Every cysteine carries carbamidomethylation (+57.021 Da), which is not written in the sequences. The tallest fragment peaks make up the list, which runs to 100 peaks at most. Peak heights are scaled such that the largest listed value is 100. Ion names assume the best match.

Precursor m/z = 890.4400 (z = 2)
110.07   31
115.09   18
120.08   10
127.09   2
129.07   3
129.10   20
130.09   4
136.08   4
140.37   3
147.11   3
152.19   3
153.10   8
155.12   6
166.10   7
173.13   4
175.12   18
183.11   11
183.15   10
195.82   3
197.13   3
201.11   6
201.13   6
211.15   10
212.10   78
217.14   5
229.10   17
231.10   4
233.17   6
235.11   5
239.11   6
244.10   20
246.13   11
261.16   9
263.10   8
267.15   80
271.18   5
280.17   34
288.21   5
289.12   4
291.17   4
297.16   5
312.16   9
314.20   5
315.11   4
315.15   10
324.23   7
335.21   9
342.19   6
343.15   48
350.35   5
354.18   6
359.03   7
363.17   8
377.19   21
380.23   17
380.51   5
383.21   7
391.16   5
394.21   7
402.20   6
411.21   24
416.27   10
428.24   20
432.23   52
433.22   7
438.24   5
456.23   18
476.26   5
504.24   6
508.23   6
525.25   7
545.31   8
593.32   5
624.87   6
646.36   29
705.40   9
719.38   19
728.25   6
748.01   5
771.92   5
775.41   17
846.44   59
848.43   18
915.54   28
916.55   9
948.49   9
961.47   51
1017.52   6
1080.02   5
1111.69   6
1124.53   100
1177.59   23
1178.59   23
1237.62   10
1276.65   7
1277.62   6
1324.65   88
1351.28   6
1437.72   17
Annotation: 175.12 (y1 +R); 288.21 (y2 +L); 416.27 (y3 +Q); 545.31 (y4 +E); 646.36 (y5 +T); 775.41 (y6 +E); 846.44 (y7 +A); 961.47 (y8 +D); 1124.53 (y9 +Y); 1237.62 (y10 +I); 1324.65 (y11 +S); 1437.72 (y12 +I); 719.38 (y12 2+); 212.10 (b3 +GGP); 343.15 (b4 +M); 456.23 (b5 +I); 271.18 (y2-NH3); 525.25 (b6-H2O); 315.15 (a4); 428.24 (a5); 342.19 (internal PMI); 136.08 (Y immonium)
Leading candidate: GGPMISIYDAETEQLR
Posterior probability: 0.99
PTMs: none
Molecular formula: C76H122N20O27S
Calculated mass: 1778.8509 Da
Error: +8.2 ppm
Backbone bonds with an ion: 13 of 15
From protein: Protein N-terminal asparagine amidohydrolase (NTAN1, Q96AB6)
Location: 211-226
Measured neutral mass: 1778.865 Da
Order taken from the database: G1-P3

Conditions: Sample: Homo sapiens. The method of fragmentation was HCD.